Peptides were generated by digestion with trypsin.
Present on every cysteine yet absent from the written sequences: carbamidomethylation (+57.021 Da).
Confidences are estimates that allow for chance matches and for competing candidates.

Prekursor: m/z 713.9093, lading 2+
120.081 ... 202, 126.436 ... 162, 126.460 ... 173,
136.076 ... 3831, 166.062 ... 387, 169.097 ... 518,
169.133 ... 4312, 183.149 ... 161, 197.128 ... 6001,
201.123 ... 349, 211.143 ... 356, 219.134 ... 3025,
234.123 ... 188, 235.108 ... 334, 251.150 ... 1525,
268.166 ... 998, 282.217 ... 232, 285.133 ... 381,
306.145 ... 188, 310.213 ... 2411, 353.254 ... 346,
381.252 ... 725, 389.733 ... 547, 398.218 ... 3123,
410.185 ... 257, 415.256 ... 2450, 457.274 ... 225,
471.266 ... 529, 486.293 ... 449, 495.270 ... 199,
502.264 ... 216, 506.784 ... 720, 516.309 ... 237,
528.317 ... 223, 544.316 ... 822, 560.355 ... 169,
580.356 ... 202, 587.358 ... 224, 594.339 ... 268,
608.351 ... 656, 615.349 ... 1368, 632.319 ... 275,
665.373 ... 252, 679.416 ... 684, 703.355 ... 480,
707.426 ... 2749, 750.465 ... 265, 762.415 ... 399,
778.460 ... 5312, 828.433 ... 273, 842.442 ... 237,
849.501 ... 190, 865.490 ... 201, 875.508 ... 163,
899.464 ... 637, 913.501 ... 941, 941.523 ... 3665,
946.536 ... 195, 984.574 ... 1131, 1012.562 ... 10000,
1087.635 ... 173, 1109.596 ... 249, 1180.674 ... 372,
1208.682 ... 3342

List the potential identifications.
1) IHFPLVAYAPVIS [very strong, 99%]

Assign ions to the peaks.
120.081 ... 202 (Imm-F), 126.436 ... 162 (?), 126.460 ... 173 (?),
136.076 ... 3831 (Imm-Y), 166.062 ... 387 (?), 169.097 ... 518 (int AP),
169.133 ... 4312 (int PV-CO), 183.149 ... 161 (int PL-CO), 197.128 ... 6001 (int PV),
201.123 ... 349 (y2-H2O), 211.143 ... 356 (int PL), 219.134 ... 3025 (y2),
234.123 ... 188 (?), 235.108 ... 334 (int AY), 251.150 ... 1525 (b2),
268.166 ... 998 (int APV), 282.217 ... 232 (?), 285.133 ... 381 (int HF),
306.145 ... 188 (int AYA), 310.213 ... 2411 (int PLV), 353.254 ... 346 (?),
381.252 ... 725 (int PLVA), 389.733 ... 547 (b7++), 398.218 ... 3123 (b3),
410.185 ... 257 (?), 415.256 ... 2450 (y4), 457.274 ... 225 (?),
471.266 ... 529 (b8++), 486.293 ... 449 (y5), 495.270 ... 199 (b4),
502.264 ... 216 (?), 506.784 ... 720 (b9++), 516.309 ... 237 (?),
528.317 ... 223 (?), 544.316 ... 822 (int PLVAY), 560.355 ... 169 (?),
580.356 ... 202 (a5), 587.358 ... 224 (?), 594.339 ... 268 (?),
608.351 ... 656 (b5), 615.349 ... 1368 (int PLVAYA), 632.319 ... 275 (?),
665.373 ... 252 (?), 679.416 ... 684 (?), 703.355 ... 480 (?),
707.426 ... 2749 (b6), 750.465 ... 265 (a7), 762.415 ... 399 (?),
778.460 ... 5312 (b7), 828.433 ... 273 (?), 842.442 ... 237 (?),
849.501 ... 190 (?), 865.490 ... 201 (?), 875.508 ... 163 (?),
899.464 ... 637 (?), 913.501 ... 941 (?), 941.523 ... 3665 (b8),
946.536 ... 195 (?), 984.574 ... 1131 (?), 1012.562 ... 10000 (b9),
1087.635 ... 173 (?), 1109.596 ... 249 (?), 1180.674 ... 372 (?),
1208.682 ... 3342 (b11)

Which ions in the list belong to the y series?
y2, y4 and y5.